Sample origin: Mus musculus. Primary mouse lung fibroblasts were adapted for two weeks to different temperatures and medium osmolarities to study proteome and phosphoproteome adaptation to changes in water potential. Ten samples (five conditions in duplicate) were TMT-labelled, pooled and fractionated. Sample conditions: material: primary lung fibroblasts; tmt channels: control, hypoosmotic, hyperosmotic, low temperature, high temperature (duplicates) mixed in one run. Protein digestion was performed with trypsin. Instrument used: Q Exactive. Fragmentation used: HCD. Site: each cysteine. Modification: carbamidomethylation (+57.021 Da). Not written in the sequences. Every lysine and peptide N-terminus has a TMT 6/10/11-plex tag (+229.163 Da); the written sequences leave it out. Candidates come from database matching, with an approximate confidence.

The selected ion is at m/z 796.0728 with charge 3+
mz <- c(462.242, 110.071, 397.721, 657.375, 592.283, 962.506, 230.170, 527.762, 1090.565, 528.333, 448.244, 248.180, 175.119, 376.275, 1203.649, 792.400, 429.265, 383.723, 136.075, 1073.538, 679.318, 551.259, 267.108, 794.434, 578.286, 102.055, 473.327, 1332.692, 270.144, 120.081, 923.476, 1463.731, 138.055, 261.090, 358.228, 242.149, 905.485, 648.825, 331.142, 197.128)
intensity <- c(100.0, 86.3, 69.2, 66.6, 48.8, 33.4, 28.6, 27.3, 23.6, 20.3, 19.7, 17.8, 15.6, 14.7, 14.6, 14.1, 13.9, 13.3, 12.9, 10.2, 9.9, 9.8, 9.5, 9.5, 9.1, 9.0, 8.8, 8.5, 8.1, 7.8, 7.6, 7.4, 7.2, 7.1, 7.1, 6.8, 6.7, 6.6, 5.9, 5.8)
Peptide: QAVEHEMEIQGLLQSMGTR, 0.99
Modified residues: only the fixed ones | Molecular formula: C97[13C]4H169N28[15N]O33S2 | Theoretical neutral mass: 2385.1984 Da | Precursor mass error: -0.7 ppm | Matched intensity: 84% | Backbone bonds with an ion: 15 of 18 | Protein match: Myomegalin (Pde4dip, Q80YT7)
Peaks accounted for:
- imm E, 102.06
- imm H, 110.07
- y1, 175.12
- cleaved tag, 230.17
- int. IQ, 242.15
- int. EM, 261.09
- int. EH, 267.11
- b1, 358.23
- b5²⁺, 397.72
- b2, 429.27
- b6²⁺, 462.24
- b7²⁺, 527.76
- b3, 528.33
- y5, 551.26
- b8²⁺, 592.28
- b9²⁺, 648.83
- b4, 657.38
- y6, 679.32
- y7, 792.40
- b5, 794.43
- y8, 905.49
- b6, 923.48
- y9, 962.51
- y10-NH3, 1073.54
- y10, 1090.57
- y11, 1203.65
- y12, 1332.69
- y13, 1463.73